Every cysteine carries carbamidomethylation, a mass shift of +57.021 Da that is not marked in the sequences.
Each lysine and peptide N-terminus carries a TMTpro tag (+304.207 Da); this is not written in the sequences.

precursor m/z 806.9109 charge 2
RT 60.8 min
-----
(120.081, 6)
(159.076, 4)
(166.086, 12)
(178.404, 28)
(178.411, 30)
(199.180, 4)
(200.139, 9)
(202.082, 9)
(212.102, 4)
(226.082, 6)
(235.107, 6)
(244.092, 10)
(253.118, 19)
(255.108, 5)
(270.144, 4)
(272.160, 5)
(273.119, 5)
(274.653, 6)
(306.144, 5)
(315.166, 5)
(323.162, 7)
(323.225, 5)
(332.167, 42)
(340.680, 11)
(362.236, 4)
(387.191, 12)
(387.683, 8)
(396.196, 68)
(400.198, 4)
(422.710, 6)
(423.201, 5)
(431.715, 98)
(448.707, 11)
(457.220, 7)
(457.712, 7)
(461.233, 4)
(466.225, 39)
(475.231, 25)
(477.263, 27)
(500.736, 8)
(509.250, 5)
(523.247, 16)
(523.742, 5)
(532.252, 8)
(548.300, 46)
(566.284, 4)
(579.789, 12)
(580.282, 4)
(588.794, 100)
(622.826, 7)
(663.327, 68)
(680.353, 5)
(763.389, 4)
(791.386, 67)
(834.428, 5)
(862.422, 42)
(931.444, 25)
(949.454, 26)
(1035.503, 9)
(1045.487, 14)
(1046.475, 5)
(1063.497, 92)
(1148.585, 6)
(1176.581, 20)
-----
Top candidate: GDADQASNILASF - 99%
Chemical formula: C63[13C]7H110N16[15N]2O25
Monoisotopic mass: 1611.8065 Da
Precursor mass error: +0.5 ppm
Bond coverage: 11 of 12
Species: Homo sapiens
Observed mass: 1611.807 Da
Termini: one end was not made by the enzyme
Annotation:
  1063.497 b(8)
  663.327 b(4)
  791.386 b(5)
  548.300 b(3)
  862.422 b(6)
  477.263 b(2)
  949.454 b(7)
  931.444 b(7)-H2O
  1176.581 b(9)
  253.118 y(2)
  1045.487 b(8)-H2O
  166.086 y(1)
  244.092 internal DQ
  202.082 internal SN
  1035.503 a(8)
  120.081 Imm-F
  1148.585 a(9)
  235.107 y(2)-H2O
  315.166 internal SNI
  272.160 internal LAS
  306.144 y(3)-H2O
  255.108 internal ASN-H2O
  273.119 internal ASN
  834.428 a(6)
  1046.475 b(8)-NH3
  362.236 b(1)
  159.076 internal AS
  763.389 a(5)

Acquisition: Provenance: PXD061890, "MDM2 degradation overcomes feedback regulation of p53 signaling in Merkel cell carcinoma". Source species: Homo sapiens. Digest: trypsin. Instrument and fragmentation method: Orbitrap Fusion Lumos, HCD.